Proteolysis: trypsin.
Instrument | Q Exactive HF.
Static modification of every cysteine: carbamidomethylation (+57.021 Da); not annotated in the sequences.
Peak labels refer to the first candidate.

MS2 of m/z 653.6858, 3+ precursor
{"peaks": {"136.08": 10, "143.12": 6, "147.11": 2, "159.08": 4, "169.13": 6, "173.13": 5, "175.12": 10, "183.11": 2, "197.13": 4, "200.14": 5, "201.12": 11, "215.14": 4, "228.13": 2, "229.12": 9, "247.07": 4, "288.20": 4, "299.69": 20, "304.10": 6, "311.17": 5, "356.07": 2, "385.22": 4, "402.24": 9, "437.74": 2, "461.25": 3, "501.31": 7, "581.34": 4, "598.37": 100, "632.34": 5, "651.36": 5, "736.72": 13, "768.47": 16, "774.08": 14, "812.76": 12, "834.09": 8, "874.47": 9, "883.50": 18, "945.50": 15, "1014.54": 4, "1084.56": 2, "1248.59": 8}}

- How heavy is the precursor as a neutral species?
  Multiplying (m/z − 1.00728) by 3 gives a neutral mass of 1958.036 Da.

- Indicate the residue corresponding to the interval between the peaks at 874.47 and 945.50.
  The residue mass of alanine (A) is 71.04, which matches the gap of 71.03.

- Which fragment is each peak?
  159.08 → a2
169.13 → int PV-CO
175.12 → y1
197.13 → int PV
200.14 → int NI-CO
228.13 → int NI
247.07 → int MD
288.20 → y2
299.69 → y5 2+
304.10 → int MDG
311.17 → int PVN
385.22 → y3-NH3
402.24 → y3
437.74 → b8 2+
501.31 → y4
581.34 → y5-NH3
598.37 → y5
632.34 → b6
768.47 → y7
874.47 → b8
883.50 → y8
945.50 → b9
1014.54 → y9
1248.59 → b12

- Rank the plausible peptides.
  {"ADFKGILEAMDGLPVNIR": "99%"}

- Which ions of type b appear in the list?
  b6, b8, b9 and b12.

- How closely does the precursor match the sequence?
  The error is +3.1 ppm relative to the theoretical m/z of 653.6838.

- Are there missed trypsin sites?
  1: after K4.

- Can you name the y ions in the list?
  y1, y2, y3, y4, y5, y7, y8 and y9.